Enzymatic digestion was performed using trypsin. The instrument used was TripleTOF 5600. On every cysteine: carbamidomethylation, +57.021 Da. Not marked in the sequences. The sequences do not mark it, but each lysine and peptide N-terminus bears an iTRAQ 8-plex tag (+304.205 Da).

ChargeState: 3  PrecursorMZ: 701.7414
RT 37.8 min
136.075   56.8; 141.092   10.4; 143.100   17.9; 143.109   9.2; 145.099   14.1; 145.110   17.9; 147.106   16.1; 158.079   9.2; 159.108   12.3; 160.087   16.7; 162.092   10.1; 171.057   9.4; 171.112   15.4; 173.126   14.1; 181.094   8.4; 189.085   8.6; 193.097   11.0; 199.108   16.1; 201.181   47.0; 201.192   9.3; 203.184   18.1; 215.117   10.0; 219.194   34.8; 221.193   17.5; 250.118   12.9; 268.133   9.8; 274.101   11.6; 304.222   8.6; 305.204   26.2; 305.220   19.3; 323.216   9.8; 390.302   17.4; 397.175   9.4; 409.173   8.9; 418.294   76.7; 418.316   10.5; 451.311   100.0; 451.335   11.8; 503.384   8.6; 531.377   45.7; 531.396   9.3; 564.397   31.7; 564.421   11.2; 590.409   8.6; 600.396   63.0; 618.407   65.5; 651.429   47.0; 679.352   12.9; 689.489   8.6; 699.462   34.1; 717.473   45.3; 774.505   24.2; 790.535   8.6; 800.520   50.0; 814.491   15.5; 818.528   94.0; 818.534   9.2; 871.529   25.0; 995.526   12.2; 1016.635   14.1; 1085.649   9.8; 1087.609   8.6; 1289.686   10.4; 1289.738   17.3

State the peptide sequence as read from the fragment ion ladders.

The precursor, m/z 701.7414 with charge state 3+, has neutral mass 2102.202 Da.

Start at 19.018 (water plus a proton) and follow the y series from the C-terminus:
y1 451.311: +432.293 = K(+304.21)
y2 564.397: +113.086 = L/I
y3 651.429: +87.032 = S
y4 814.491: +163.062 = Y
y5 871.529: +57.038 = G
Between the last y ion and the whole peptide (MH+): 1231.68 = unidentified residues

Stepping through the b ions from the N-terminus, beginning from a proton (1.007):
b1 418.294: +417.287 = L/I with the terminal +304.21
b2 531.377: +113.083 = L/I
b3 618.407: +87.030 = S
b4 717.473: +99.066 = V
b5 818.528: +101.055 = T
b7 1016.635: +198.107 = a mass that would fit P + T
b? 1289.738: +273.103 = a mass that would fit C(+57.02) + L/I, or S + W

b 1016.635 plus y 871.529 differs from the neutral mass plus two protons by 216.05 = unidentified residues

Combined: LLSVT<gap 198.107><gap 216.05>GYSLK. These steps give only the mass of each gap. L = Leu or Ile.

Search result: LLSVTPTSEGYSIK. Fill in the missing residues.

198.107: PT, 198.100 by calculation
216.05: SE, 216.075 by calculation
The whole peptide comes to 2102.208 Da, against 2102.202 measured.

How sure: near certain
Annotation: 136.08: imm(Y); 171.11: TP-CO internal; 181.09: TP-H2O internal; 189.09: TS internal; 199.11: TP internal; 274.10: SEG internal; 390.30: a1; 418.29: b1; 451.31: y1; 503.38: a2; 531.38: b2; 564.40: y2; 590.41: a3; 600.40: b3-H2O; 618.41: b3; 651.43: y3; 699.46: b4-H2O; 717.47: b4; 800.52: b5-H2O; 814.49: y4; 818.53: b5; 871.53: y5; 1016.64: b7; 1085.65: b8-H2O; 1289.74: b10